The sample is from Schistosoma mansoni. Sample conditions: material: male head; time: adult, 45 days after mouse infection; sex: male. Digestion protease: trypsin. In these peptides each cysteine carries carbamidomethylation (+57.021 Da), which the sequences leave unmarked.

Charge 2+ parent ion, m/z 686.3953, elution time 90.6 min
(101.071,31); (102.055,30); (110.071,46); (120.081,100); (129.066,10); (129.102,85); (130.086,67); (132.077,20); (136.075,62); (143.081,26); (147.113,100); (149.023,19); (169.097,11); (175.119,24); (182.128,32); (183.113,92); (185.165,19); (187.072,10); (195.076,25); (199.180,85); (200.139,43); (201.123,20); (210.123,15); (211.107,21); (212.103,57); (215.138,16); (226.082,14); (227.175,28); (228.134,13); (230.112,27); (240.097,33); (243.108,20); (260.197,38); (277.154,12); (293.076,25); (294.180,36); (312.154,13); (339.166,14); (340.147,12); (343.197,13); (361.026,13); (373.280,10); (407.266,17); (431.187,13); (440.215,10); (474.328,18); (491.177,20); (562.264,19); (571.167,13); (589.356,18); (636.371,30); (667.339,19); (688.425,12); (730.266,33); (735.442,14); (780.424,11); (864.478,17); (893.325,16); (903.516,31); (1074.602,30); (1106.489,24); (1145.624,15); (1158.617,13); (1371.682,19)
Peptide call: LINQSQVDTLIK 99%
Modifications: none | Monoisotopic mass: 1370.7769 Da | Precursor error: -0.6 ppm | Explained intensity: 31% | Cleavages seen: 8 of 11 | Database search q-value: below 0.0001 | Source protein: Proteasome subunit alpha type (G4M183) | Protein positions: 226-237 | Organism: Schistosoma mansoni
Peaks accounted for:
- y1, 147.113
- y1-H2O, 129.102
- a2, 199.180
- y1-NH3, 130.086
- y2, 260.197
- immonium Q, 101.071
- y8, 903.516
- b2, 227.175
- b6-NH3, 667.339
- y4, 474.328
- y5, 589.356
- y10, 1145.624
- y6, 688.425
- y3, 373.280